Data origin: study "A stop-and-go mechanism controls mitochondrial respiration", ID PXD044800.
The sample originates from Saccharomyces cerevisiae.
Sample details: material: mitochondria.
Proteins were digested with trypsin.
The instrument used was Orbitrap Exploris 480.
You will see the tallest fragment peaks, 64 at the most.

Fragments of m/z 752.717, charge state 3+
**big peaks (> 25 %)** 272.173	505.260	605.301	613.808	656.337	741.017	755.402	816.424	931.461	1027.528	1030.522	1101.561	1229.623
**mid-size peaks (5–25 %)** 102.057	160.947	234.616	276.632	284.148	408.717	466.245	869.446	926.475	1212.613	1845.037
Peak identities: 272.173 is y(2), 816.424 is y(7), 408.717 is y(7)^2, 931.461 is y(8), 1030.522 is y(9), 1101.561 is y(10), 1229.623 is y(11), 656.337 is b(6), 755.402 is b(7), 869.446 is b(8), 926.475 is b(9), 1027.528 is b(10), 613.808 is b(12)^2, 1212.613 is y(11)-NH3, 466.245 is b(4)-H2O, 284.148 is b(5)-H2O^2, 505.260 is b(10)-H2O^2, 605.301 is b(12)-NH3^2
Best match: REPTTAVNGTQAVDNNTSKPR, 0.99
Mods: none; Intensity explained: 86%; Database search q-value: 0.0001; Organism: Saccharomyces cerevisiae